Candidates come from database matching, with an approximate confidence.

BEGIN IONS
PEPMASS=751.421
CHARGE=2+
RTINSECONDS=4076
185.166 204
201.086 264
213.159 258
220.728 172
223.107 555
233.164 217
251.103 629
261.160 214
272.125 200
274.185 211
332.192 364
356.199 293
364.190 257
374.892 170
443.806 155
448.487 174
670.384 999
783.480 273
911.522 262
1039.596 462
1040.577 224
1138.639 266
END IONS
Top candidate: SYIVQQIPLGEVR
ID confidence: 99%
Not ruled out: -
Modified residues: none | Calculated mass: 1500.8300 Da | Explained intensity: 64% | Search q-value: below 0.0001 | Species: Streptococcus pneumoniae | Order not fixed by the main ion series: S1-Y2, P8-E11, V12-R13
Assignments:
m/z 185.17: int. IV-CO
m/z 213.16: int. IV
m/z 223.11: a2+
m/z 251.10: b2+
m/z 274.19: y2+
m/z 364.19: b3+
m/z 670.38: y6+
m/z 783.48: y7+
m/z 911.52: y8+
m/z 1039.60: y9+
m/z 1138.64: y10+

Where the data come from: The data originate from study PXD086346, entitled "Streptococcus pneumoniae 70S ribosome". Material from Streptococcus pneumoniae TIGR4 was analysed. Sample details: strain: TIGR4; material: purified 70S ribosome; genotype: wild type; extract: in-gel trypsin digest, three gel slices. The digestion used trypsin. The instrument used was Q Exactive HF.